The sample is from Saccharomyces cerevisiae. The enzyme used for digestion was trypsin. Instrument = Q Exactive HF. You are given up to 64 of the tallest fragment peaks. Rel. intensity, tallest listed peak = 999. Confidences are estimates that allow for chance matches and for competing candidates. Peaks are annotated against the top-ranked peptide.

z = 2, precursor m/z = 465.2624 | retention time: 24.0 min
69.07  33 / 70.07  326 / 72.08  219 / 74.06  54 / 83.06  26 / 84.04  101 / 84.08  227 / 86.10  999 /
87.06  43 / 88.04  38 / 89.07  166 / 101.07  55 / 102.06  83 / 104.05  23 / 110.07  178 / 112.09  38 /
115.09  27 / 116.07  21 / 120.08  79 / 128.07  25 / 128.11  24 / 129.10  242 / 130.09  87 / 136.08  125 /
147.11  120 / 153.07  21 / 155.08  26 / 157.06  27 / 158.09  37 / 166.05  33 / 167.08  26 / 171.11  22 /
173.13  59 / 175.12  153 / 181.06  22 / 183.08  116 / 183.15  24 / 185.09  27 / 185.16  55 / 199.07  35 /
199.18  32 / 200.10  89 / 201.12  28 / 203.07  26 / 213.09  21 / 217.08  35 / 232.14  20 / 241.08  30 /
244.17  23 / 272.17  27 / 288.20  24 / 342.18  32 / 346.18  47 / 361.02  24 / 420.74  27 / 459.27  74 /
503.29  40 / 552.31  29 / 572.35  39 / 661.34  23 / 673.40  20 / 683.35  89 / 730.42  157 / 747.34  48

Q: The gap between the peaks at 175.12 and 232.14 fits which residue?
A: The gap amounts to 57.02; the matching residue is glycine (G) at residue mass 57.02.

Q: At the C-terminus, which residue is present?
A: That is arginine (R).

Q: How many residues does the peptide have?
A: Length: 9 residues.

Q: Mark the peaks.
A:
| m/z | ion |
|---|---|
| 74.06 | immonium T |
| 84.04 | immonium Q-NH3 |
| 86.10 | immonium L/I |
| 87.06 | immonium N |
| 101.07 | immonium Q |
| 112.09 | immonium R-NH3 |
| 158.09 | y1-NH3 |
| 175.12 | y1 |
| 183.08 | b2-NH3 |
| 200.10 | b2 |
| 232.14 | y2 |
| 346.18 | y3 |
| 420.74 | y8-H2O^2 |
| 459.27 | y4 |
| 572.35 | y5 |
| 673.40 | y6 |
| 730.42 | y7 |

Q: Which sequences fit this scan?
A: AQGTLLNGR
ID confidence: near certain